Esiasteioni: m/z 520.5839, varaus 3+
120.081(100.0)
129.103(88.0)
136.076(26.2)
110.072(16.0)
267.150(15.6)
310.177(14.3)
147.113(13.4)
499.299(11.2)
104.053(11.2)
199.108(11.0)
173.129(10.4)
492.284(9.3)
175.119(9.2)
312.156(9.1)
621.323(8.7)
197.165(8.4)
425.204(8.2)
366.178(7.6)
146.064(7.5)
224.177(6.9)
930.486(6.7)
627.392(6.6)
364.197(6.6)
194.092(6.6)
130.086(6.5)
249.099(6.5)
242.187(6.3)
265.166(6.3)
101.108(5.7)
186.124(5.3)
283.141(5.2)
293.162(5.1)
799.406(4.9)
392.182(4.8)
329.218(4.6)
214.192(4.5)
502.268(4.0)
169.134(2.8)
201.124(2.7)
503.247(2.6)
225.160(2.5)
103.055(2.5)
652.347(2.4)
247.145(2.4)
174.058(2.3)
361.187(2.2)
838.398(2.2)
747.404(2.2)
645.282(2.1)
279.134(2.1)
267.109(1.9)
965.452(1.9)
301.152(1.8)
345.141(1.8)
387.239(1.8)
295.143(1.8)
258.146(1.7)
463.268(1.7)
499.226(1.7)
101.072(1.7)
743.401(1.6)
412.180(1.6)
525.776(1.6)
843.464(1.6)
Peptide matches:
  FFDGKSEQPVDYK: 99%
Modified residues: none
Formula: C72H102N16O23
Monoisotopic mass: 1558.7304 Da
Intensity explained: 56%
Backbone bonds with an ion: 6 of 12
Protein: Protein disulfide-isomerase erp38 (erp38, Q92249)
Location: 101-113
Fragment assignments:
147.113,y1+
310.177,y2+
425.204,y3+
621.323,y5+
965.452,y8+
295.143,b2+
129.103,y1-H2O+
130.086,y1-NH3+
267.150,a2+
301.152,DGK internal
312.156,PVD internal
345.141,SEQ internal
101.072,imm Q
101.108,imm K
120.081,imm F
136.076,imm Y

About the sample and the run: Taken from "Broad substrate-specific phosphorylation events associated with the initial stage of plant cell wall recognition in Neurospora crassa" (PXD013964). Sample organism: Neurospora crassa. Sample conditions: strain: FGSC 2489; genotype: wild type; medium: Vogel's salts, pre-grown on 2% sucrose; treatment: D-galacturonic acid + L-rhamnose; dose: 1 mM each; time: 2 minute. Proteins were cut into peptides with trypsin. The spectra were recorded on Q Exactive.